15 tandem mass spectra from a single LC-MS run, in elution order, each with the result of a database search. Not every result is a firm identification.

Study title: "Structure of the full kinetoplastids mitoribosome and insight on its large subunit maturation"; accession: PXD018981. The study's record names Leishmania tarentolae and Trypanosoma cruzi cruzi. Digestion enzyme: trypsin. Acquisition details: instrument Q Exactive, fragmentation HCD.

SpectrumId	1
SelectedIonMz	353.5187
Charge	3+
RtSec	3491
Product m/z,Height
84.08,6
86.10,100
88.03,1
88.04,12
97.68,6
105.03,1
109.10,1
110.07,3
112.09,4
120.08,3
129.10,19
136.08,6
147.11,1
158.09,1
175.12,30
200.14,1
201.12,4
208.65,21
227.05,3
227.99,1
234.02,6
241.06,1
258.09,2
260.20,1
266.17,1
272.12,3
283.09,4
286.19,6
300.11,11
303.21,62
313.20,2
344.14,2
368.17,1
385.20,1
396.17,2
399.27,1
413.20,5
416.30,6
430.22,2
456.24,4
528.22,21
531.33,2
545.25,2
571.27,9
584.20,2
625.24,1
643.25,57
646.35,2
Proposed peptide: C[Pyro-carbamidomethyl]RLDDLKR
Confidence in the match: leaning, 75%
Next best: none of these (doubtful, 25%)
Ions assigned: immonium K-NH3 at 84.08, immonium L/I at 86.10, immonium D at 88.04, immonium R-NH3 at 112.09, y1-NH3+ at 158.09, y1+ at 175.12, y3-NH3++ at 200.14, y3++ at 208.65, y4++ at 266.17, a2+ at 272.12, b2-NH3+ at 283.09, y2-NH3+ at 286.19, b2+ at 300.11, y2+ at 303.21, LDD internal at 344.14, a3+ at 385.20, b3-NH3+ at 396.17, y3-NH3+ at 399.27, b3+ at 413.20, y3+ at 416.30, b4+ at 528.22, y4+ at 531.33, b5-H2O+ at 625.24, b5+ at 643.25, y5+ at 646.35

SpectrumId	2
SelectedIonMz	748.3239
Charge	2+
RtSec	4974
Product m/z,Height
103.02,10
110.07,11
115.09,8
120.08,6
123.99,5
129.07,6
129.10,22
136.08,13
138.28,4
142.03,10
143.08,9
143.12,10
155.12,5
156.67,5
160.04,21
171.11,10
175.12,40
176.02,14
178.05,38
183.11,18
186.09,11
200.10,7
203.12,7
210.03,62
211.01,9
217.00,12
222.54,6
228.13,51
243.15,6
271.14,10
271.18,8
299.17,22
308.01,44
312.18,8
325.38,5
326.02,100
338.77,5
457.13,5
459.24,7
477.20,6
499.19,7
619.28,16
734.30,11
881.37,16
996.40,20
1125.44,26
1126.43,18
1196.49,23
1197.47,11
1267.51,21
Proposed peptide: GAVAAEDFDC[Carbamidomethyl]FHR via the M+1 peak
Confidence in the match: confident, 99%
Next best: none
Cleavages seen: 11 of 12
Source protein: Major vault protein (LtaPh_0500700, A0A640KE01)
Ions assigned: immonium H at 110.07, immonium F at 120.08, b2+ at 129.07, y1+ at 175.12, b3+ at 228.13, a4+ at 271.18, b4+ at 299.17, y2+ at 312.18, y3+ at 459.24, y4+ at 619.28, y5+ at 734.30, y6+ at 881.37, y7+ at 996.40, y8+ at 1125.44, y9+ at 1196.49, y10+ at 1267.51

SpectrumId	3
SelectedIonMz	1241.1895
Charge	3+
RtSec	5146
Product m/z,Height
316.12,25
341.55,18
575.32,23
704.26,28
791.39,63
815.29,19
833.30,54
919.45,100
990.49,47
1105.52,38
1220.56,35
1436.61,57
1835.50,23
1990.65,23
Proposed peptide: EGEEM[Oxidation]EGAPQTSATTSETSGSAESEDDAGATDSEIAR via the M+2 peak
Confidence in the match: tentative, 50%
Next best: EGEEMEGAP[Oxidation]QTSATTSETSGSAESEDDAGATDSEIAR via the M+2 peak (doubtful, 10%); none of these (tentative, 40%)
Ions assigned, taking the likeliest candidate: b3+ at 316.12, y5+ at 575.32, y7+ at 791.39, y9+ at 919.45, y10+ at 990.49, y11+ at 1105.52, y12+ at 1220.56, y14+ at 1436.61

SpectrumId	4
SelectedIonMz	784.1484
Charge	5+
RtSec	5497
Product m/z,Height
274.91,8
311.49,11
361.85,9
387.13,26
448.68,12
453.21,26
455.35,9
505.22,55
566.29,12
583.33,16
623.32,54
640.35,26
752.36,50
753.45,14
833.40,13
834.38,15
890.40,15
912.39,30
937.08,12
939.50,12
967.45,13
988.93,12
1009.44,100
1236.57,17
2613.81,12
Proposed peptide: GRGQALGLGESHEGGGSDGGC[Carbamidomethyl]DDSTLAHGAVPC[Carbamidomethyl]EGLYDR via the M+2 peak
Confidence in the match: fairly confident, 90%
Next best: none
Cleavages seen: 12 of 38
Source protein: SAM-dependent MTase RsmB/NOP-type domain-containing protein (LtaPh_1712800, A0A640KE08)
Ions assigned: PC[Carbamidomethyl]E internal at 387.13, y3+ at 453.21, y8++ at 505.22, y4+ at 566.29, b6+ at 583.33, y5+ at 623.32, b7+ at 640.35, y6+ at 752.36, b18++ at 833.40, b20++ at 890.40, y7+ at 912.39, b10+ at 939.50, y8+ at 1009.44, y11+ at 1236.57

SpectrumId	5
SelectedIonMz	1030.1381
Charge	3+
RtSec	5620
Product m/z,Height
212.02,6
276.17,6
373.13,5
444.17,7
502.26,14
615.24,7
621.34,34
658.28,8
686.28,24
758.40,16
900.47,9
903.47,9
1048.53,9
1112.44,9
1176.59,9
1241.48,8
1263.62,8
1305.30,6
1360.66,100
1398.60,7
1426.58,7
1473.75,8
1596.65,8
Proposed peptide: STDSSHAPEAEENASTLPSFEAAHPYSVR via the M+1 peak
Confidence in the match: fairly confident, 90%
Next best: none
Cleavages seen: 12 of 28
Source protein: Pentacotripeptide-repeat region of PRORP domain-containing protein (LtaPh_1809200, A0A640KFG6)
Ions assigned: b4-H2O+ at 373.13, b6+ at 615.24, y5+ at 621.34, a7+ at 658.28, b7+ at 686.28, y6+ at 758.40, y8+ at 900.47, b11+ at 1112.44, y10+ at 1176.59, b12+ at 1241.48, y11+ at 1263.62, y12+ at 1360.66, b27-H2O++ at 1398.60, b14+ at 1426.58, y13+ at 1473.75, b16-H2O+ at 1596.65

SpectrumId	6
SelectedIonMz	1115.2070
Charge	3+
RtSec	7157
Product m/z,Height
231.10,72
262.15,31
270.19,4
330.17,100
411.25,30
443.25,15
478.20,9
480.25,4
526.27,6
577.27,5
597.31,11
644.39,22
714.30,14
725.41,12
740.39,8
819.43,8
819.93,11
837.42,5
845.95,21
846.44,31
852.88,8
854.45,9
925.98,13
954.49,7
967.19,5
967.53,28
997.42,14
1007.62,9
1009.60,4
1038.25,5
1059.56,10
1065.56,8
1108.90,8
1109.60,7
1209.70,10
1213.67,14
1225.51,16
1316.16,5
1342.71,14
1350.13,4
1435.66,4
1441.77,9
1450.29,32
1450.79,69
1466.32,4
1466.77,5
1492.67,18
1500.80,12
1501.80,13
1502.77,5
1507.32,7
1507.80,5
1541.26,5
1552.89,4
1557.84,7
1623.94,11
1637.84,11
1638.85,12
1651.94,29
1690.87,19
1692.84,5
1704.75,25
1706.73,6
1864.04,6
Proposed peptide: IRQFVPPGGGASVSFHPDGPLPMPADSYSDSR via the M+2 peak
Confidence in the match: fairly confident, 90%
Next best: none
Cleavages seen: 10 of 31
Source protein: Uncharacterized protein (LtaPh_1912651, A0A640KEC3)
Ions assigned: y2+ at 262.15, b2+ at 270.19, b5+ at 644.39, y6+ at 714.30, b16++ at 819.43, b16++ isotope at 819.93, y16++ at 852.88, y9+ at 997.42, y11+ at 1225.51, y13+ at 1435.66, y14+ at 1492.67, b15+ at 1500.80, b15+ isotope at 1501.80, b16+ at 1637.84, b16+ isotope at 1638.85, y16+ at 1704.75

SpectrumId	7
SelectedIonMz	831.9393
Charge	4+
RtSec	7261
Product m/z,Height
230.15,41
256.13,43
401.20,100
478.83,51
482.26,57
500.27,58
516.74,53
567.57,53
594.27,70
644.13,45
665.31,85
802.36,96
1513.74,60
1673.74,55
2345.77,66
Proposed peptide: TAIDVLKLNQAN[Deamidated]GQLTKPMLLDAAHAC[Carbamidomethyl]ATSR via the M+2 peak
Confidence in the match: tentative, 45%
Next best: TAIDVLKLN[Deamidated]QANGQLTKPMLLDAAHAC[Carbamidomethyl]ATSR via the M+2 peak (doubtful, 5%); none of these (tentative, 50%)
Ions assigned, taking the likeliest candidate: b4+ at 401.20, b5-H2O+ at 482.26, b5+ at 500.27, y5+ at 594.27, y6+ at 665.31, y7+ at 802.36, y14+ at 1513.74

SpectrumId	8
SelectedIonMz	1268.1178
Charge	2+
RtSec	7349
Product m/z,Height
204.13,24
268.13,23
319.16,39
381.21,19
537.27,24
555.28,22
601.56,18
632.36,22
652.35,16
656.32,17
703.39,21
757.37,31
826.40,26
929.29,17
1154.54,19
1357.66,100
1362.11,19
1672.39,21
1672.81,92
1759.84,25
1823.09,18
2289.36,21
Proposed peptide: SSPTSLTTSPAFPENQDAASIIDGK via the M+1 peak
Confidence in the match: fairly confident, 90%
Next best: none
Cleavages seen: 7 of 24
Source protein: tRNA pseudouridine synthase A-like protein (LtaPh_1909300, A0A640KFM5)
Ions assigned: y2+ at 204.13, y3+ at 319.16, b6-H2O+ at 555.28, y6+ at 632.36, b7-H2O+ at 656.32, y7+ at 703.39, b8-H2O+ at 757.37, y13+ at 1357.66, y16+ at 1672.81, y17+ at 1759.84

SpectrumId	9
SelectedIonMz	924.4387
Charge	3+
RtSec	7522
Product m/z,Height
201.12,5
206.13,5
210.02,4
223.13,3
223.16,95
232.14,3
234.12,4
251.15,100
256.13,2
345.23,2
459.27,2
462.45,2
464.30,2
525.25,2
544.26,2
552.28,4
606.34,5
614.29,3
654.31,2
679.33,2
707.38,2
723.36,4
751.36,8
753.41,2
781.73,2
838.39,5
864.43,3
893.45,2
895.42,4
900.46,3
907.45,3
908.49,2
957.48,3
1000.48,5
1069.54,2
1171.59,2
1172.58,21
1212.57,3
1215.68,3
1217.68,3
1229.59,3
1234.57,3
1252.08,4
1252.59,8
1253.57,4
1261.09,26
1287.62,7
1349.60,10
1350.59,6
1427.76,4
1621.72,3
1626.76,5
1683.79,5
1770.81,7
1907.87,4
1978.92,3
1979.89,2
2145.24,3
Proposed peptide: HLPGTVGMAHSGPNQN[Deamidated]GSQFFFNLGR
Confidence in the match: fairly confident, 95%
Next best: none
Cleavages seen: 15 of 25
Source protein: Peptidyl-prolyl cis-trans isomerase (LtaPh_2214200, A0A640KGD5)
Ions assigned: TV internal at 201.12, a2+ at 223.16, y2+ at 232.14, b2+ at 251.15, PGT internal at 256.13, y3+ at 345.23, y4+ at 459.27, y5+ at 606.34, y6+ at 753.41, b9+ at 864.43, y7+ at 900.46, y10+ at 1172.58, y23++ at 1212.57, y24-H2O++ at 1252.08, y24-NH3++ at 1252.59, y24++ at 1261.09, y11+ at 1287.62, y14+ at 1626.76, y15+ at 1683.79, y16+ at 1770.81, y17+ at 1907.87, y18+ at 1978.92

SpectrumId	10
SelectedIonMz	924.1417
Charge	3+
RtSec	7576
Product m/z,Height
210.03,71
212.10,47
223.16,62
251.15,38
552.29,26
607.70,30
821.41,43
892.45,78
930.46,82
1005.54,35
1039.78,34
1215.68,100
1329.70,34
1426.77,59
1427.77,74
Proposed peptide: RPPESYSLHTSSPNPLLADEFAALR via the M+2 peak
Confidence in the match: fairly confident, 90%
Next best: none
Cleavages seen: 6 of 24
Source protein: Uncharacterized protein (LtaPh_0303100, A0A640K7A1)
Ions assigned: PN internal at 212.10, LH-CO internal at 223.16, LH internal at 251.15, y7+ at 821.41, y8+ at 892.45, b8+ at 930.46, y9+ at 1005.54, y11+ at 1215.68, y13+ at 1426.77, y13+ isotope at 1427.77

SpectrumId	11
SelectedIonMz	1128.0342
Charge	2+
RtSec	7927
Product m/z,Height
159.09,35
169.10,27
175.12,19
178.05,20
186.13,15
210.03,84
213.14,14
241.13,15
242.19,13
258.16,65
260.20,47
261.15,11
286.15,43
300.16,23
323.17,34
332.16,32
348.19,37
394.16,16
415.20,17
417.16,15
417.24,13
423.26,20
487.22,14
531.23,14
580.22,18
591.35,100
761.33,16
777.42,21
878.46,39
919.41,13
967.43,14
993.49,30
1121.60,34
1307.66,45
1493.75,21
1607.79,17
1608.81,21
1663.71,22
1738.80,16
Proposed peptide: WVETMNWWKDTGEPAYLK via the M+1 peak
Confidence in the match: confident, 99%
Next best: none
Cleavages seen: 13 of 17
Source protein: C2H2-type domain-containing protein (LtaPh_2903700, A0A640KKP7)
Ions assigned: immonium W at 159.09, PA internal at 169.10, y2-H2O+ at 242.19, a2+ at 258.16, y2+ at 260.20, b2+ at 286.15, PAY internal at 332.16, b3+ at 415.20, y3+ at 423.26, y5+ at 591.35, b6+ at 761.33, y7+ at 777.42, y8+ at 878.46, y9+ at 993.49, y10+ at 1121.60, y11+ at 1307.66, y12+ at 1493.75, y13+ at 1607.79, y13+ isotope at 1608.81, b13+ at 1663.71, y14+ at 1738.80

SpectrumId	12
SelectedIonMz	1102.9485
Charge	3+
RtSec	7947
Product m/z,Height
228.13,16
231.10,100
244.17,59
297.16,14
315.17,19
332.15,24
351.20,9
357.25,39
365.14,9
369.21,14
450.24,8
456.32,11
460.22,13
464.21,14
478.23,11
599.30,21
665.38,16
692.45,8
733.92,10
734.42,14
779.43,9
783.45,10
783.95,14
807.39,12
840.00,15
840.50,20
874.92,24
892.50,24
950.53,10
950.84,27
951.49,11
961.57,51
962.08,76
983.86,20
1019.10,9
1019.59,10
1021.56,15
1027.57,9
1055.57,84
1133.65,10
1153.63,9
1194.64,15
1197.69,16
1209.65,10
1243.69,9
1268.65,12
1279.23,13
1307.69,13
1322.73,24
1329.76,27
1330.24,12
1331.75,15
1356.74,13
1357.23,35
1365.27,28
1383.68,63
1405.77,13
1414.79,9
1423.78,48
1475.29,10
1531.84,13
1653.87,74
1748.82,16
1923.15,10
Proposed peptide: INSYVATYKLDDPQ[Deamidated]WRPLLLPEVHVLPK via the M+1 peak
Confidence in the match: fairly confident, 90%
Next best: none
Cleavages seen: 17 of 27
Source protein: Uncharacterized protein (LtaPh_1503300, A0A640KHI2)
Ions assigned: b2+ at 228.13, y2+ at 244.17, b3-H2O+ at 297.16, b3+ at 315.17, y3+ at 357.25, a4+ at 450.24, y4+ at 456.32, b4-H2O+ at 460.22, b4+ at 478.23, y6+ at 692.45, PQ[Deamidated]WRPL internal at 779.43, y14-H2O++ at 840.00, y14-NH3++ at 840.50, y16++ at 962.08, y17++ at 1019.59, y19++ at 1133.65, b10+ at 1153.63, b20++ at 1194.64, y20++ at 1197.69, b11+ at 1268.65, y21++ at 1279.23, b22++ at 1307.69, y22++ at 1329.76, y23-NH3++ at 1356.74, b23++ at 1357.23, y23++ at 1365.27, b12+ at 1383.68, y24-H2O++ at 1405.77, y24++ at 1414.79, b25++ at 1475.29, b26++ at 1531.84, y16+ at 1923.15

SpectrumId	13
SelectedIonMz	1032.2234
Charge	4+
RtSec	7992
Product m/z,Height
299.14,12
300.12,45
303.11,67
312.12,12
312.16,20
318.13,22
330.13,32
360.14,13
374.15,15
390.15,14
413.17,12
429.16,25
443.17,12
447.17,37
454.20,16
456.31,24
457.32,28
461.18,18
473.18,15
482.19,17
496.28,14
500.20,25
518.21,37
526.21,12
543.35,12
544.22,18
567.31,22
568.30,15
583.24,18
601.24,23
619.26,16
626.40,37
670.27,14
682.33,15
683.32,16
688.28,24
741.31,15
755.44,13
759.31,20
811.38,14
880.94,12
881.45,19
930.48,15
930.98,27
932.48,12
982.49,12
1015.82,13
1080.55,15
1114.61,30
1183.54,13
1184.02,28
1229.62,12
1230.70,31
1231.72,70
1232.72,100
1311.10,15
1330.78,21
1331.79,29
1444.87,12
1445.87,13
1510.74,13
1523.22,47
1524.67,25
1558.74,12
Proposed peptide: STEEATSAC[Carbamidomethyl]AAPDVLAAIHDC[Carbamidomethyl]IDQAC[Carbamidomethyl]HDAC[Carbamidomethyl]KEPLQLR via the M+2 peak
Confidence in the match: fairly confident, 90%
Next best: none
Cleavages seen: 12 of 36
Source protein: A-kinase anchor protein 7-like phosphoesterase domain-containing protein (LtaPh_3207000, A0A640KNW8)
Ions assigned: b3-H2O+ at 300.12, AC[Carbamidomethyl]A internal at 303.11, EEA-H2O internal at 312.12, PDV internal at 312.16, b3+ at 318.13, EEA internal at 330.13, TEE internal at 360.14, AC[Carbamidomethyl]AA internal at 374.15, SAC[Carbamidomethyl]A internal at 390.15, b4-H2O+ at 429.16, b4+ at 447.17, PDVLA internal at 496.28, b5-H2O+ at 500.20, b5+ at 518.21, IHDC[Carbamidomethyl] internal at 526.21, PDVLAA internal at 567.31, b6-H2O+ at 601.24, b6+ at 619.26, y5+ at 626.40, b7-H2O+ at 688.28, y6+ at 755.44, b8-H2O+ at 759.31, y26+++ at 1015.82, y9+ at 1114.61, y19++ at 1183.54, y10+ at 1229.62, y22++ at 1311.10, y26++ at 1523.22, y27++ at 1558.74

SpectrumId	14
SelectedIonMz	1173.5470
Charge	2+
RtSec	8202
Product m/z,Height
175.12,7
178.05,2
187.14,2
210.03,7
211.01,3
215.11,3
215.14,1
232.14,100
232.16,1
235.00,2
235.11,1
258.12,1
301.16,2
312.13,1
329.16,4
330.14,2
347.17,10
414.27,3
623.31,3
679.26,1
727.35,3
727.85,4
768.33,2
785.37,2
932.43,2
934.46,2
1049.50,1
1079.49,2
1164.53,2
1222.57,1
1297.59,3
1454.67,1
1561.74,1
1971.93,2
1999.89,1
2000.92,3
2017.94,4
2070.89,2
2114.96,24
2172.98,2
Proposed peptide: LTPSSEYDRAFFFGSFFN[Deamidated]GR
Confidence in the match: fairly confident, 90%
Next best: none
Cleavages seen: 9 of 19
Source protein: Large ribosomal subunit protein uL4m (LtaPh_1112600, A0A640KBE3)
Ions assigned: y1+ at 175.12, a2+ at 187.14, y2-NH3+ at 215.11, b2+ at 215.14, y2+ at 232.14, y3-H2O+ at 329.16, y3-NH3+ at 330.14, y3+ at 347.17, PSSEYD internal at 679.26, y12++ at 727.35, y12++ isotope at 727.85, y7-NH3+ at 768.33, y7+ at 785.37, y8+ at 932.43, b9+ at 1049.50, y9+ at 1079.49, parent-H2O++ at 1164.53, y11+ at 1297.59, b13+ at 1561.74, a17+ at 1971.93, b17+ at 1999.89, b18+ at 2114.96

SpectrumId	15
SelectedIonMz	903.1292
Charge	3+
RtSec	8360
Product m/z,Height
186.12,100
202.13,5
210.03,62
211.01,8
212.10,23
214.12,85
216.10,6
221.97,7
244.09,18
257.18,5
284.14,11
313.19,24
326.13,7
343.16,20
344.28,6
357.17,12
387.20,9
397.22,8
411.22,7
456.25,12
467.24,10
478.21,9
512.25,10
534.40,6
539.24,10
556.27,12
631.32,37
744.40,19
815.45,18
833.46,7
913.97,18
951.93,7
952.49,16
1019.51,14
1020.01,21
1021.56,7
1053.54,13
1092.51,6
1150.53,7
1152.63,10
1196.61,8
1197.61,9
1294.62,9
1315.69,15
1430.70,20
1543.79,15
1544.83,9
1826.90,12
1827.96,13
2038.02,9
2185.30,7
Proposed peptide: NVVNELPNPWIDYVTHALPFPDR via the M+1 peak
Confidence in the match: confident, 99%
Next best: none
Cleavages seen: 15 of 22
Source protein: Uncharacterized protein (LtaPh_2409100, A0A640KI98)
Ions assigned: a2+ at 186.12, PN internal at 212.10, b2+ at 214.12, NE-CO internal at 216.10, NE internal at 244.09, PW internal at 284.14, b3+ at 313.19, VNE internal at 343.16, NEL internal at 357.17, y3+ at 387.20, PWI internal at 397.22, VNEL internal at 456.25, PWID internal at 512.25, b5-NH3+ at 539.24, b5+ at 556.27, y5+ at 631.32, y6+ at 744.40, y7+ at 815.45, y15++ at 913.97, y8+ at 952.49, y17++ at 1019.51, y17++ isotope at 1020.01, y9+ at 1053.54, y10+ at 1152.63, y20++ at 1197.61, y11+ at 1315.69, y12+ at 1430.70, y13+ at 1543.79, y15+ at 1826.90, y17+ at 2038.02